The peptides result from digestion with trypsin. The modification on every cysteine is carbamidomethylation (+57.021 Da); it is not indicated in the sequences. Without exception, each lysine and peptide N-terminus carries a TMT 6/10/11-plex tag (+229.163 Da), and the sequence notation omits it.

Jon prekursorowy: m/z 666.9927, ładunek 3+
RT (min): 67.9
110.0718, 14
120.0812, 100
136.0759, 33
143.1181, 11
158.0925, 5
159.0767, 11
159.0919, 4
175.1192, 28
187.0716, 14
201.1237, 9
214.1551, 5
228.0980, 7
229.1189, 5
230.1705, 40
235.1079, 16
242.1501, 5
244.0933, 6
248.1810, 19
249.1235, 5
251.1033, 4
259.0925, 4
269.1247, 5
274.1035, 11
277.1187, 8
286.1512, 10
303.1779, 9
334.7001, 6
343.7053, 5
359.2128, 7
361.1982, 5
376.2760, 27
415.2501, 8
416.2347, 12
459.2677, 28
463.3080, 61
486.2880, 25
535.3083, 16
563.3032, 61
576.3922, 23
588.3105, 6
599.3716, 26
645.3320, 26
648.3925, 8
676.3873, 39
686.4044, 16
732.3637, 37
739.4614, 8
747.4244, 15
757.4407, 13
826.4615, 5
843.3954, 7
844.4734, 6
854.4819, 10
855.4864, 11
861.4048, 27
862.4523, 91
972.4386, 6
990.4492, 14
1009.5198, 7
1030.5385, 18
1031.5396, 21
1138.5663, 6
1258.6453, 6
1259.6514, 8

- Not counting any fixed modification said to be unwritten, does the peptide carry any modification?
  Modifications to report: none.

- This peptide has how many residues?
  The peptide is 16 residues long.

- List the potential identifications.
  EGFIADFEESGEGVQR
Reliability: near certain, 99%
Other possibilities: none in contention

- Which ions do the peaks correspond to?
  m/z 120.08: imm(F)
m/z 862.45: b(6)
m/z 563.30: b(3)
m/z 230.17: tag ion
m/z 676.39: b(4)
m/z 732.36: y(7)
m/z 459.27: y(4)
m/z 175.12: y(1)
m/z 861.40: y(8)
m/z 645.33: y(6)
m/z 535.31: a(3)
m/z 747.42: b(5)
m/z 990.45: y(9)
m/z 187.07: int. AD
m/z 416.23: b(2)
m/z 274.10: int. ESG
m/z 159.08: int. AD-CO
m/z 286.15: y(2)-NH3
m/z 303.18: y(2)
m/z 277.12: int. FE
m/z 648.39: a(4)
m/z 359.21: b(1)
m/z 843.40: y(8)-H2O
m/z 1009.52: b(7)
m/z 972.44: y(9)-H2O
m/z 588.31: y(5)
m/z 1138.57: b(8)
m/z 244.09: int. GEG
m/z 249.12: int. FE-CO
m/z 158.09: y(1)-NH3
m/z 259.09: int. EE
Looks chimeric with: GQALSASADIDYLSK, charge 3, m/z 666.37; its peaks: y(1) 376.28, b(2) 415.25, y(2) 463.31, b(3) 486.29, y(3) 576.39, b(4) 599.37, b(5) 686.40, b(6) 757.44, b(7) 844.47, y(5) 854.48, b(9) 1030.54, b(11) 1258.65